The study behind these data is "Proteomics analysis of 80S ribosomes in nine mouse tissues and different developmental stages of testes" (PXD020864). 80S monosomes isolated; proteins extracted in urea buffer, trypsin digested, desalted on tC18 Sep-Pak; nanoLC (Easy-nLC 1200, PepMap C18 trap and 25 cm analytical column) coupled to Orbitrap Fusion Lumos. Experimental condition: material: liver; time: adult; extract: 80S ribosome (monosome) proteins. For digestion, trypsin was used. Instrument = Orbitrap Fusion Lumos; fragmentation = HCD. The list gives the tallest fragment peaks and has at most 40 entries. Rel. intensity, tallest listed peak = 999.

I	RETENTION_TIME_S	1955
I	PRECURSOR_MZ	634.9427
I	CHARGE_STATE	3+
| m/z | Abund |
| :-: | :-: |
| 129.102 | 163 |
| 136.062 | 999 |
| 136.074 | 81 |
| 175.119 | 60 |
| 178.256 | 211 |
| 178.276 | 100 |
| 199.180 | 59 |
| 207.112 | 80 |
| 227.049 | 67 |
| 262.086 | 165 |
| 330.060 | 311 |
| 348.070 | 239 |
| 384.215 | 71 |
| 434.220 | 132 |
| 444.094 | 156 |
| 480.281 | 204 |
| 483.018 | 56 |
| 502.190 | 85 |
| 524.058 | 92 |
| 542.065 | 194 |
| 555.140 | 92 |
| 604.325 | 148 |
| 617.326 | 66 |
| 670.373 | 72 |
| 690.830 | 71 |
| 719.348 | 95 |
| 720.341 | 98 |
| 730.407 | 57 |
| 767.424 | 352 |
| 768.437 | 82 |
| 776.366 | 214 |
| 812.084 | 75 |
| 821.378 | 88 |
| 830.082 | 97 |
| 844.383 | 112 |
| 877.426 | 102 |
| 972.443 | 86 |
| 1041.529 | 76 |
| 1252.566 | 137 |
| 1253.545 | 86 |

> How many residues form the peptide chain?
A total of 16 residues.

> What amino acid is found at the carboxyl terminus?
That is arginine (R).

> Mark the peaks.
776.366: y7, 262.086: b2, 604.325: y5, 1252.566: y11, 434.220: y3, 877.426: y8, 719.348: y6, 821.378: y14 2+, 136.074: Y immonium, 690.830: y12 2+, 175.119: y1

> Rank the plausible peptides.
{"TC(+57.02)TC(+57.02)KPDYTGDGIVC(+57.02)R": "secure, 99%"}

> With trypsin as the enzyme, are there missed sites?
Missed cleavages: none.

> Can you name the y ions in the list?
y1, y3, y5, y6, y7, y8, y11, y12 and y14.

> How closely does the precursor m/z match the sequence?
The calculated m/z equals 634.9429; accordingly, the error equals -0.4 ppm.